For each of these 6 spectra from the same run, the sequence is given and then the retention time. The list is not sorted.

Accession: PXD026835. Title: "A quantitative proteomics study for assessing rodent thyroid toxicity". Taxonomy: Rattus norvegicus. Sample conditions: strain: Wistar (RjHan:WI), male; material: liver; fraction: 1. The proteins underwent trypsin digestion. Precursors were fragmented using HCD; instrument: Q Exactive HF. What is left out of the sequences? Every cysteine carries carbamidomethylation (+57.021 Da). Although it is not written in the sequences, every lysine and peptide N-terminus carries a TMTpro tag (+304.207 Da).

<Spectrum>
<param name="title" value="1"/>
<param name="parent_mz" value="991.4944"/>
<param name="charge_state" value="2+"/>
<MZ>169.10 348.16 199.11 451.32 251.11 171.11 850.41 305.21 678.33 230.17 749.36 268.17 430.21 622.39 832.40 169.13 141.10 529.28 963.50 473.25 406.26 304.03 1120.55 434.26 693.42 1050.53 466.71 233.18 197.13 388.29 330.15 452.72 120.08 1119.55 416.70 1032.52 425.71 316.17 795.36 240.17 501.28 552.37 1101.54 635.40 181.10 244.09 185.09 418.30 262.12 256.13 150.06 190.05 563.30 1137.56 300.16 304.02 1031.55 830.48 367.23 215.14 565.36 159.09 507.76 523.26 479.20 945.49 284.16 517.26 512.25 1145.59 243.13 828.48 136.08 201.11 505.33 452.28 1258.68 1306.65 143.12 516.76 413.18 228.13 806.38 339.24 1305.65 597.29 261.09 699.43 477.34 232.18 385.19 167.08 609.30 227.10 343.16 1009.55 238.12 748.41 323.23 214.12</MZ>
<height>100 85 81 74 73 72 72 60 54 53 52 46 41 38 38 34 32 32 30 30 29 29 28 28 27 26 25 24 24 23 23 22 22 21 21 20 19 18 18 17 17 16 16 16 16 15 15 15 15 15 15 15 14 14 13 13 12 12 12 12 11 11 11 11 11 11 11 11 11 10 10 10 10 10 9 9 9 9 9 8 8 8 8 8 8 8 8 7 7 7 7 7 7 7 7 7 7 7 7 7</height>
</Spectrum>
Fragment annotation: 150.06 = y1 | 238.12 = internal SPA-H2O | 251.11 = y2 | 256.13 = internal SPA | 268.17 = internal PAV | 305.21 = whole tag | 330.15 = y3-H2O | 343.16 = internal SSPA | 348.16 = y3 | 367.23 = internal PAVV | 406.26 = a1 | 434.26 = b1 | 479.20 = y4 | 563.30 = b2 | 678.33 = b3 | 749.36 = b4 | 832.40 = b5-H2O | 850.41 = b5 | 945.49 = b6-H2O | 963.50 = b6 | 1032.52 = b7-H2O | 1050.53 = b7 | 1119.55 = b8-H2O | 1120.55 = b8-H2O isotope | 1137.56 = b8 | 1305.65 = b10 | 1306.65 = b10 isotope
Suggested sequence: EEDATLSSPAVVMPTM - 99%
Elution time: 102.1 minutes

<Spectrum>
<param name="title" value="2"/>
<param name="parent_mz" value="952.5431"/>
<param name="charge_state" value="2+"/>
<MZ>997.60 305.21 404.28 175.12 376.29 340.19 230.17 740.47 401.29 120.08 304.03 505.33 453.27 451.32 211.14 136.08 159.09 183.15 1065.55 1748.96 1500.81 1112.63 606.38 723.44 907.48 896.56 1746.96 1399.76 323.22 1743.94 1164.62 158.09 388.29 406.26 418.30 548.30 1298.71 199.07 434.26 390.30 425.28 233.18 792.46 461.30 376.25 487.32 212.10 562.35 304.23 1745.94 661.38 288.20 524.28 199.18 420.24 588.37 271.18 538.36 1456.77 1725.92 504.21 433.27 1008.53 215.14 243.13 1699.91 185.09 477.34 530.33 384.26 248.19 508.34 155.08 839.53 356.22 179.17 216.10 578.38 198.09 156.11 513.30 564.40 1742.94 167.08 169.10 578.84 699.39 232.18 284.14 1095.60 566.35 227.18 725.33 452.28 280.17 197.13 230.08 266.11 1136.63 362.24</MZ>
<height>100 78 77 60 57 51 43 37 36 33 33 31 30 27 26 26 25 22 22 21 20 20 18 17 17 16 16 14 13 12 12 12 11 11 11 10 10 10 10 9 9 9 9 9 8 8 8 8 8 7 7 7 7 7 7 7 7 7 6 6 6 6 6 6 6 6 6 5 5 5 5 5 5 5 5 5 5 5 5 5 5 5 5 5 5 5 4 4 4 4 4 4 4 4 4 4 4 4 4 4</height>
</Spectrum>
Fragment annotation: 158.09 = y1-NH3 | 159.09 = W immonium | 175.12 = y1 | 183.15 = internal PL-CO | 197.13 = internal VP | 199.18 = internal LL-CO | 211.14 = internal PL | 215.14 = internal LE-CO | 227.18 = internal LL | 243.13 = internal LE | 271.18 = y2-NH3 | 288.20 = y2 | 305.21 = whole tag | 340.19 = internal PLE | 356.22 = internal LEL | 376.29 = a1 | 384.26 = y3-NH3 | 401.29 = y3 | 404.28 = b1 | 453.27 = internal PLEL | 477.34 = a2 | 487.32 = b2-H2O | 504.21 = internal TTWD | 505.33 = b2 | 513.30 = y4-NH3 | 530.33 = y4 | 548.30 = y10-NH3^2 | 566.35 = internal PLELL | 578.38 = a3 | 588.37 = b3-H2O | 606.38 = b3 | 723.44 = y6-NH3 | 740.47 = y6 | 792.46 = b4 | 839.53 = y7 | 896.56 = y8 | 907.48 = b5 | 997.60 = y9 | 1008.53 = b6 | 1065.55 = b7 | 1095.60 = y10-NH3 | 1112.63 = y10 | 1136.63 = a8 | 1164.62 = b8 | 1298.71 = y11 | 1399.76 = y12 | 1500.81 = y13
Suggested sequence: VTTWDTGVPLELLR - 99%
Elution time: 107.7 minutes

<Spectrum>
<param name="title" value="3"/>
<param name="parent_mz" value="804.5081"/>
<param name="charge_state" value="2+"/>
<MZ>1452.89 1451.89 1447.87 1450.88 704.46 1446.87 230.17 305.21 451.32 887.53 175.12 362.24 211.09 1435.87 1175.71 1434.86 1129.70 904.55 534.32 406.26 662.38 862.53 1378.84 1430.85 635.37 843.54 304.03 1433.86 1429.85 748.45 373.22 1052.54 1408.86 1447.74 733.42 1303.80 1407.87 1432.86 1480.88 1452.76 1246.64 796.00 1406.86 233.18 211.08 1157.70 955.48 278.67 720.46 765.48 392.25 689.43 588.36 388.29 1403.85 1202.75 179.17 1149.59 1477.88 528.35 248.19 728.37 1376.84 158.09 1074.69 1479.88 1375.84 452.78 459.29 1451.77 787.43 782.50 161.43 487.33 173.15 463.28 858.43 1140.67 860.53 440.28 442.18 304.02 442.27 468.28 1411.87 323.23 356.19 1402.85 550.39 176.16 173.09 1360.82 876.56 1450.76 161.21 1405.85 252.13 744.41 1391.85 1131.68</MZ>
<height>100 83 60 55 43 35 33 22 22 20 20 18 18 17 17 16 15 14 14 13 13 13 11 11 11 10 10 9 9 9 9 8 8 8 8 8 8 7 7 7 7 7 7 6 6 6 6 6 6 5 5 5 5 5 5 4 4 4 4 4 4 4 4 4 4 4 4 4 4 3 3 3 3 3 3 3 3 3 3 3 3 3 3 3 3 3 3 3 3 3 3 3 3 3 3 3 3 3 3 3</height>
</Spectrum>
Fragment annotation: 305.21 = whole tag | 406.26 = b1 | 451.32 = y1 | 452.78 = b5^2 | 487.33 = y6^2 | 534.32 = b2 | 550.39 = y2 | 635.37 = b3 | 704.46 = y4 | 720.46 = a4 | 748.45 = b4 | 796.00 = p-NH3^2 | 843.54 = y5-NH3 | 876.56 = a5 | 887.53 = b5-NH3 | 904.55 = b5 | 1074.69 = y7 | 1129.70 = a8 | 1140.67 = b8-NH3 | 1157.70 = b8 | 1202.75 = y8
Suggested sequence: TQTLRPGVK - 99%
Elution time: 40.1 minutes

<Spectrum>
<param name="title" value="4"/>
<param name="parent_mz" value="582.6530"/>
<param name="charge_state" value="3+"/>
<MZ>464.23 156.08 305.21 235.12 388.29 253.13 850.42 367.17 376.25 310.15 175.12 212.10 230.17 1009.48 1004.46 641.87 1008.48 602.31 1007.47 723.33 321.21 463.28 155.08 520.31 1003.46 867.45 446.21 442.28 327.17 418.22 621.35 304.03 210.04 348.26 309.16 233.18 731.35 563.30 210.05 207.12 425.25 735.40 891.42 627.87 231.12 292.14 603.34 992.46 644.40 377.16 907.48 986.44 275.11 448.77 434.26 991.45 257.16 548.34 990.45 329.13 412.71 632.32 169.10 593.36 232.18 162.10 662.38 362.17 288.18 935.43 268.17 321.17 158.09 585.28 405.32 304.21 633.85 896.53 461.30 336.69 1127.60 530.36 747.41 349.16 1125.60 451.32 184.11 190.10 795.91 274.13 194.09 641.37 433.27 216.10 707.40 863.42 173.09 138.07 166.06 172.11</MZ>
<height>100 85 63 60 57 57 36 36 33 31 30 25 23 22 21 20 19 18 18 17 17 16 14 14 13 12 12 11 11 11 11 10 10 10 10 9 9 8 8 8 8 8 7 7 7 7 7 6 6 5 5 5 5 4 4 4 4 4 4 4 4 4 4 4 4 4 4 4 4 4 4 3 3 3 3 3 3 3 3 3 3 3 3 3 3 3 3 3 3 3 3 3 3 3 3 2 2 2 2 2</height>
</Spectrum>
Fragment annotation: 138.07 = y1-H2O | 156.08 = y1 | 212.10 = internal PGG | 235.12 = y2-H2O | 253.13 = y2 | 292.14 = y3-H2O | 305.21 = whole tag | 309.16 = internal PGGP | 310.15 = y3 | 348.26 = a1 | 349.16 = y4-H2O | 367.17 = y4 | 376.25 = b1 | 448.77 = y6^2 | 463.28 = b2 | 464.23 = y5 | 520.31 = b3 | 563.30 = y8^2 | 593.36 = a4 | 603.34 = b4-H2O | 621.35 = b4 | 641.87 = b7^2 | 644.40 = internal KPGG | 662.38 = internal NDK | 707.40 = a5 | 735.40 = b5 | 747.41 = b10^2 | 850.42 = b6 | 896.53 = y6 | 1125.60 = y8
Suggested sequence: ASGTNDKPGGPH - 99%
Elution time: 28.8 minutes

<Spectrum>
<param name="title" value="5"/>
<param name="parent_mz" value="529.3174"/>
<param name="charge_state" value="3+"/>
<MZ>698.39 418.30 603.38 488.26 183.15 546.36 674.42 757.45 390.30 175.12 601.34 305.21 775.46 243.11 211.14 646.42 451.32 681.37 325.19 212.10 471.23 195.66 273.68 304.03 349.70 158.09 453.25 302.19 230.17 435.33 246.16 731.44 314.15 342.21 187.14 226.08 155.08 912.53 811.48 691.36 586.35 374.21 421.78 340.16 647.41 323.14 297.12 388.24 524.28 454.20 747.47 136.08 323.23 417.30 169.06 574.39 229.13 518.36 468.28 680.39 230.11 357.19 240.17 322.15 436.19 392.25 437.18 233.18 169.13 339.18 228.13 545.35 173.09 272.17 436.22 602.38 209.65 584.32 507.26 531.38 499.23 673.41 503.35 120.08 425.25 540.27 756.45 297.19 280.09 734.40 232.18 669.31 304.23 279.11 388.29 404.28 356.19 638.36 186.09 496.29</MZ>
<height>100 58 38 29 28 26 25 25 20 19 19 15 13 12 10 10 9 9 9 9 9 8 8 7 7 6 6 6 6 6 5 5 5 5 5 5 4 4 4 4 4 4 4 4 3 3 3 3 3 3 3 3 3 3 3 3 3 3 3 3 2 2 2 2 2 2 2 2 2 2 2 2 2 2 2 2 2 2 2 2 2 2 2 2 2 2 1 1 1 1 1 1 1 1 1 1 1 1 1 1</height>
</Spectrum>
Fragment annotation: 155.08 = internal AT-H2O | 158.09 = y1-NH3 | 173.09 = internal AT | 175.12 = y1 | 183.15 = internal IP-CO | 186.09 = internal QG | 211.14 = internal IP | 212.10 = internal GAT-H2O | 228.13 = internal IN | 229.13 = y2-NH3 | 230.11 = internal GAT | 243.11 = internal NQ | 246.16 = y2 | 305.21 = whole tag | 314.15 = internal NQA | 325.19 = internal PIN | 349.70 = y6^2 | 356.19 = internal INQ | 357.19 = y3-NH3 | 374.21 = y3 | 390.30 = a1 | 418.30 = b1 | 453.25 = internal PINQ | 471.23 = y4-NH3 | 488.26 = y4 | 518.36 = a2 | 524.28 = internal PINQA | 546.36 = b2 | 584.32 = y5-NH3 | 586.35 = b3-NH3 | 601.34 = y5 | 603.38 = b3 | 646.42 = a4 | 674.42 = b4 | 681.37 = y6-NH3 | 698.39 = y6 | 747.47 = a5 | 757.45 = b5-H2O | 775.46 = b5 | 811.48 = y7 | 912.53 = y8
Suggested sequence: IQGATIPINQAR - 99%
Elution time: 61.5 minutes

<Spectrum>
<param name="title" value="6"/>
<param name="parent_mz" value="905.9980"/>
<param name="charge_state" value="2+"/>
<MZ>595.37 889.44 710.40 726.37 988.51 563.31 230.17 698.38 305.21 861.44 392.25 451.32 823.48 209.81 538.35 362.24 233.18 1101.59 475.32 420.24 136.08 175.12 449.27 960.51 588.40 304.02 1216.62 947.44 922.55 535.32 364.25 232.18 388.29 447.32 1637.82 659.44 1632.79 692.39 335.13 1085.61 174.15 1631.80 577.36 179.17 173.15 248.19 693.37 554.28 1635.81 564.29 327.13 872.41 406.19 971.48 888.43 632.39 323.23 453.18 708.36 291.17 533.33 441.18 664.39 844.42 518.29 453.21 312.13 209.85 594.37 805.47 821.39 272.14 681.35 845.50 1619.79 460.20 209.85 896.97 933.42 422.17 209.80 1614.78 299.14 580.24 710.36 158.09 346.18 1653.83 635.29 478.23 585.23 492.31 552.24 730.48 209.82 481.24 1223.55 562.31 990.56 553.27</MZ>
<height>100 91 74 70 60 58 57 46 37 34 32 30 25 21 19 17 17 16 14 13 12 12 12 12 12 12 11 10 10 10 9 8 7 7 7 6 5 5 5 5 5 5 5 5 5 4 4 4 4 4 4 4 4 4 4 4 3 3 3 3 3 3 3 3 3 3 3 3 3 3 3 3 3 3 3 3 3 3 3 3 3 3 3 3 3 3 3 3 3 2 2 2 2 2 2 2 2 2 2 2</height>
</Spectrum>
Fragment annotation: 136.08 = Y immonium | 299.14 = internal YY-CO | 305.21 = whole tag | 327.13 = internal YY | 335.13 = internal GNY | 364.25 = a1 | 392.25 = b1 | 441.18 = internal NYY | 449.27 = b2 | 451.32 = y1 | 535.32 = a3 | 538.35 = y2 | 563.31 = b3 | 577.36 = y3-H2O | 595.37 = y3 | 692.39 = y4-H2O | 693.37 = y4-NH3 | 698.38 = a4 | 708.36 = b4-H2O | 710.40 = y4 | 726.37 = b4 | 805.47 = y5-H2O | 823.48 = y5 | 861.44 = a5 | 872.41 = b5-NH3 | 889.44 = b5 | 922.55 = y6 | 960.51 = a6 | 971.48 = b6-NH3 | 988.51 = b6 | 1085.61 = y7 | 1101.59 = b7 | 1216.62 = b8
Suggested sequence: SGNYYVIN[+0.9840]GSK - 99%
Elution time: 65.0 minutes